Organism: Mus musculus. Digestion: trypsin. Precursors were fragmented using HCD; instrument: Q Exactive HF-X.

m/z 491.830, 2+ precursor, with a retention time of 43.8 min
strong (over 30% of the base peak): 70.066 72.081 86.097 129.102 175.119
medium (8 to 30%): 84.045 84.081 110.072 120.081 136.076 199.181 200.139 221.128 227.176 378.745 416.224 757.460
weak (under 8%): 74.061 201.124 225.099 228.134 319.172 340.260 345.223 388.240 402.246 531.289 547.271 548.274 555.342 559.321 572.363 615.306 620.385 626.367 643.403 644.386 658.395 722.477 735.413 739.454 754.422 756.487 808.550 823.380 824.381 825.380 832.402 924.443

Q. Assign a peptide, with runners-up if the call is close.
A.
#1 LLLAALGRR | firm, 99%

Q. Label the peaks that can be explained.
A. 86.097 is Imm-L/I; 175.119 is y1; 199.181 is a2; 227.176 is b2; 340.260 is b3; 378.745 is y7++; 388.240 is y3; 555.342 is y5-NH3; 572.363 is y5; 626.367 is y6-NH3; 643.403 is y6; 739.454 is y7-NH3; 756.487 is y7

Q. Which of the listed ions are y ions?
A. y1, y3, y5, y6 and y7.

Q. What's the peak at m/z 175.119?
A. The ion observed at m/z 175.119 is y1. It represents the last residue (R), charge 1+.